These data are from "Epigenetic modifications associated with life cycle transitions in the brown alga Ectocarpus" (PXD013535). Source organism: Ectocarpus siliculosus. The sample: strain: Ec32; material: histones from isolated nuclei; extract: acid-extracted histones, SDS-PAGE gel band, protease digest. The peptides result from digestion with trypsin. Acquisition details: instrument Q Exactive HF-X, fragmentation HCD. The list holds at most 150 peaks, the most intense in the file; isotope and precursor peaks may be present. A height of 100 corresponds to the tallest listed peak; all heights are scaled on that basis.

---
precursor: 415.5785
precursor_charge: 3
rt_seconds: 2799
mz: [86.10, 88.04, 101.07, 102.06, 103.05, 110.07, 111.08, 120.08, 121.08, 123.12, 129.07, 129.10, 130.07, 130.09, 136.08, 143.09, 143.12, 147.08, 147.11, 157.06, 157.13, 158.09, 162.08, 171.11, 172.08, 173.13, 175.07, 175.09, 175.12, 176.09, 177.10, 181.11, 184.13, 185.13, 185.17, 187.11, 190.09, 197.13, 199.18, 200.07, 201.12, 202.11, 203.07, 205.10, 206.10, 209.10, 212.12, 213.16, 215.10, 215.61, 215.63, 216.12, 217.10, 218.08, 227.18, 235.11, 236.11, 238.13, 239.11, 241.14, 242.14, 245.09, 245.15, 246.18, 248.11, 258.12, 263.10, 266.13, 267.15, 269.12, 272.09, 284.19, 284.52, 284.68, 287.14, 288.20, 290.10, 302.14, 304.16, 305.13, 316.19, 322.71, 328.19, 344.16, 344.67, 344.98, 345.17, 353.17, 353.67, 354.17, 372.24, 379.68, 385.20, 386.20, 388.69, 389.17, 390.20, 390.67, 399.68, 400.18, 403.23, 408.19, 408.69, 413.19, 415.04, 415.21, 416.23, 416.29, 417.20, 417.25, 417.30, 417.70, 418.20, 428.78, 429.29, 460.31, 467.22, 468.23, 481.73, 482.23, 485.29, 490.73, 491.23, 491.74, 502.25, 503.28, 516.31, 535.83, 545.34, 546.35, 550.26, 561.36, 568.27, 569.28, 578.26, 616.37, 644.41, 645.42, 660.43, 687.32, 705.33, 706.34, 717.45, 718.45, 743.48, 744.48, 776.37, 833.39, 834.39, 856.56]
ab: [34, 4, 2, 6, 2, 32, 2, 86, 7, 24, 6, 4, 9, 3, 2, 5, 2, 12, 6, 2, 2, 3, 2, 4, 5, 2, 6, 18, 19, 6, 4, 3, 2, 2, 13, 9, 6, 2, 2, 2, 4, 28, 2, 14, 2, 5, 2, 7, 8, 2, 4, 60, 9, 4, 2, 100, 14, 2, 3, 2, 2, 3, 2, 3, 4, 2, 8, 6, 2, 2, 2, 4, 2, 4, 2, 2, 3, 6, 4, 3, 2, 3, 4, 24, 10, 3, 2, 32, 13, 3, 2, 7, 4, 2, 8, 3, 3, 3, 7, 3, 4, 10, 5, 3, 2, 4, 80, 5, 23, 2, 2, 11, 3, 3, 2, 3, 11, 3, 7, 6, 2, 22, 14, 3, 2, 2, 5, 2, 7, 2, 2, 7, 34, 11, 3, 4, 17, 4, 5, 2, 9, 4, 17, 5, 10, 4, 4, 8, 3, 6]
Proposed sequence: SSDVLVVELRK
Match confidence: fairly confident, 90%
Modified residues: none
Elemental formula: C54H97N15O18
Precursor mass error: +0.1 ppm
Bonds covered: 7 of 10
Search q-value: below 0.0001
From protein: Rieske (2Fe-2S) domain-containing protein (Esi_0120_0020, D7FIF7)
Species: Ectocarpus siliculosus
Measured neutral mass: 1243.714 Da
Residues whose order the peaks leave open: E8-R10
Explained peaks: [(86.10, "imm. L/I"), (644.41, "y5"), (147.08, "a2"), (743.48, "y6"), (545.34, "y4"), (102.06, "imm. E"), (856.56, "y7"), (175.07, "b2"), (147.11, "y1"), (645.42, "y5 isotope"), (129.10, "y1-H2O"), (88.04, "imm. D"), (744.48, "y6 isotope"), (130.09, "y1-NH3"), (290.10, "b3"), (322.71, "y5++"), (428.78, "y7++"), (157.06, "b2-H2O"), (372.24, "y6++"), (272.09, "b3-H2O"), (502.25, "b5"), (535.83, "y9++"), (429.29, "y7++ isotope"), (546.35, "y4 isotope")]
Probable second peptide in the scan: DFFGAHTYER, charge 3, m/z 414.86; its peaks: y1 175.12, b2 263.10, y2 304.16, y3 467.22, y4 568.27, y5 705.33, y6 776.37, y7 833.39